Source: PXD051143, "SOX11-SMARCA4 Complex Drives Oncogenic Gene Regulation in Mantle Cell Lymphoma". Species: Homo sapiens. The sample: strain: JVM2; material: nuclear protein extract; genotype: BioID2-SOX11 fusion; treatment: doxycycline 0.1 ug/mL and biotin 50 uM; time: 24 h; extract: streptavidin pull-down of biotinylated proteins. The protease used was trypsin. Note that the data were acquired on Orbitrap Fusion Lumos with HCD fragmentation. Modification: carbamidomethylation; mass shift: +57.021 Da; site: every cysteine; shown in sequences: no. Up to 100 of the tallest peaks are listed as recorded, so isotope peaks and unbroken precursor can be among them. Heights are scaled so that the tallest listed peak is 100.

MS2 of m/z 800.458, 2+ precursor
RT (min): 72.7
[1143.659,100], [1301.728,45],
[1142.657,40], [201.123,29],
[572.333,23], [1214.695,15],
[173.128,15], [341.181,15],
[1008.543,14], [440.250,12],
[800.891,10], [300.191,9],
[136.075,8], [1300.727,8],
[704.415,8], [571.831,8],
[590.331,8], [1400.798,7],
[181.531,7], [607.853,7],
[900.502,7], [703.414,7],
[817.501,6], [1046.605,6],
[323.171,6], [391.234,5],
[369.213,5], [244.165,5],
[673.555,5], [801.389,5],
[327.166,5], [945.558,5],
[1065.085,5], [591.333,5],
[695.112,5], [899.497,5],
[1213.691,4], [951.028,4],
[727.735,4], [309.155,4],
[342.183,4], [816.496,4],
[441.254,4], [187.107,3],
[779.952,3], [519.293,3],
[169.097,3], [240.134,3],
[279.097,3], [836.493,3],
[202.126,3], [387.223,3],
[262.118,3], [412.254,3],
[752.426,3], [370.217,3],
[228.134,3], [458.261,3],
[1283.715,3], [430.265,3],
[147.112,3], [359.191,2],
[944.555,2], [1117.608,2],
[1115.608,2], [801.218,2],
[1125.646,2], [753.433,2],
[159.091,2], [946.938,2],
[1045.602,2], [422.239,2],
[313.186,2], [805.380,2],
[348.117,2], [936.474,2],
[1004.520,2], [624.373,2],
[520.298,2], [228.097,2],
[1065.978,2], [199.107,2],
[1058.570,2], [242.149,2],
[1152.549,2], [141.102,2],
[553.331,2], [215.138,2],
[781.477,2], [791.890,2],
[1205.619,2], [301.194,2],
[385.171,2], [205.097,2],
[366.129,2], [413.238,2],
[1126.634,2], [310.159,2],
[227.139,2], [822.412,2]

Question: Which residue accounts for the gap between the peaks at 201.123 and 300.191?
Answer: The match is valine (V): gap 99.068, residue mass 99.068.

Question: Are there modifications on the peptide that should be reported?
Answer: None.

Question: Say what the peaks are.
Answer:
147.112 → y1
173.128 → a2
201.123 → b2
202.126 → b2 M+1
227.139 → y2-NH3
244.165 → y2
300.191 → b3
301.194 → b3 M+1
309.155 → internal PTQ-H2O
310.159 → internal PTQ-H2O M+1
313.186 → internal LAQ
327.166 → internal PTQ
369.213 → b4-H2O
370.217 → b4-H2O M+1
387.223 → b4
391.234 → y3
430.265 → a5
440.250 → b5-H2O
441.254 → b5-H2O M+1
458.261 → b5
519.293 → y4
520.298 → y4 M+1
553.331 → internal PTQIL
571.831 → y10^2
590.331 → y5
591.333 → y5 M+1
624.373 → internal PTQILA
703.414 → y6
816.496 → y7
944.555 → y8
1045.602 → y9
1142.657 → y10
1213.691 → y11
1300.727 → y12

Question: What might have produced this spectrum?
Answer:
1. SLVSAPTQILAQFPK - very high, 99%